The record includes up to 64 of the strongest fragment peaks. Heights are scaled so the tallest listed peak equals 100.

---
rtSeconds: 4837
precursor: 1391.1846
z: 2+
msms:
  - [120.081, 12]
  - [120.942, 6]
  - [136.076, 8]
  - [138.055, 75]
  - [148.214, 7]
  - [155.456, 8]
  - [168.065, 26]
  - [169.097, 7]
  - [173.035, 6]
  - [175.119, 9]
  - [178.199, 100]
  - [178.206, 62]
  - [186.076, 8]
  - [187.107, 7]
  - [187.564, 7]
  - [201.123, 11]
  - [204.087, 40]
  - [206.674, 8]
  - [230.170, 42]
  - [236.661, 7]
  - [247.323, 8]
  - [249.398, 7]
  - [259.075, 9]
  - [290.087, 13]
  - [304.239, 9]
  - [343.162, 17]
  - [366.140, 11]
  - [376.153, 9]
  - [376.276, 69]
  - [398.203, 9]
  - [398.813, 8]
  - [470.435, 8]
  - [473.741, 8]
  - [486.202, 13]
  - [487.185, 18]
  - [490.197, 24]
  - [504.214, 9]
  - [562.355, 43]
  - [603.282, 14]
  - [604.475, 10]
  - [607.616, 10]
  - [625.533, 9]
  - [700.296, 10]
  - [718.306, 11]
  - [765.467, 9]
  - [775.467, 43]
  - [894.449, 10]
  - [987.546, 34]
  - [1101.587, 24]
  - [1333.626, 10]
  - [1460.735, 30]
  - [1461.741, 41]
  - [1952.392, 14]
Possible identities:
* DVQM(ox)LDVYDLIPFDNPDGGVWK(tmt) 0.90
PTMs: oxidation on M4 and a TMT 6/10/11-plex tag on K22
Calculated monoisotopic mass: 2780.3570 Da
Explained intensity: 43%
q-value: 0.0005
Protein match: Alpha-mannosidase 2 (Man2a1, P27046)
Protein positions: 127-148
Precursor neutral mass: 2780.355 Da
Identified fragments: Imm-F (120.08), Imm-Y (136.08), a2 (187.11), tag ion (230.17), b3 (343.16), internal M(ox)LD (376.15), y1 (376.28), b4 (490.20), internal QM(ox)LD (504.21), y2 (562.36), b5 (603.28), b6-H2O (700.30), b6 (718.31), y5 (775.47), y7 (987.55), y8 (1101.59), y11 (1460.74), y11 isotope (1461.74)

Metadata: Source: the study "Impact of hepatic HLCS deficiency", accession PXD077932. The sample was sourced from Mus musculus. Protease for the digest: trypsin. Acquisition: HCD on Orbitrap Fusion Lumos.